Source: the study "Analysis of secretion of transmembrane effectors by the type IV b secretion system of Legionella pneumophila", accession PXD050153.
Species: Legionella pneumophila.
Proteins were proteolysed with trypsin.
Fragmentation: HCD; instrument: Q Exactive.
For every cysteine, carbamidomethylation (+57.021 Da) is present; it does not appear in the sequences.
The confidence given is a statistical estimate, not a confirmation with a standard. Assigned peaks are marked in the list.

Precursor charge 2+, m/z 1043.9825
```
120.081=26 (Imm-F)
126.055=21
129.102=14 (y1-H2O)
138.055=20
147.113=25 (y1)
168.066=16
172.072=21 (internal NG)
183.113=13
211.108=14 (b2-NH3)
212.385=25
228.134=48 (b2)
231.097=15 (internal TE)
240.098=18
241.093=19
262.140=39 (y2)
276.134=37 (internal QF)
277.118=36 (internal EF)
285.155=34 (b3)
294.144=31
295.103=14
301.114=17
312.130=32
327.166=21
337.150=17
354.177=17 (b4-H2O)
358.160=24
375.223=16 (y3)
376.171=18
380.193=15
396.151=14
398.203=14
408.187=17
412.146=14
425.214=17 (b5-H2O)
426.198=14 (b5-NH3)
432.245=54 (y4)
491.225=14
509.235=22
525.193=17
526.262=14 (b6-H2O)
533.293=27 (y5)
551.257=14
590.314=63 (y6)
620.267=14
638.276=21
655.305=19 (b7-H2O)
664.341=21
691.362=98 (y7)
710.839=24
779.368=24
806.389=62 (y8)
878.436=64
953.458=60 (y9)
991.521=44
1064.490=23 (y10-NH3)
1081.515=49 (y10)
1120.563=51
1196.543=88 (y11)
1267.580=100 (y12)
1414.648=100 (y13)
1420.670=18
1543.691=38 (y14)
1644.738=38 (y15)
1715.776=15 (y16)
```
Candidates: {"LNGSATEFADQFDTGTGLDK": "99%"}
Mods: none
Elemental formula: C89H135N23O35
Theoretical neutral mass: 2085.9491 Da
Precursor error: +0.6 ppm
Explained intensity: 63%
Bonds covered: 18 of 19
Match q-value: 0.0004
Neutral mass: 2085.950 Da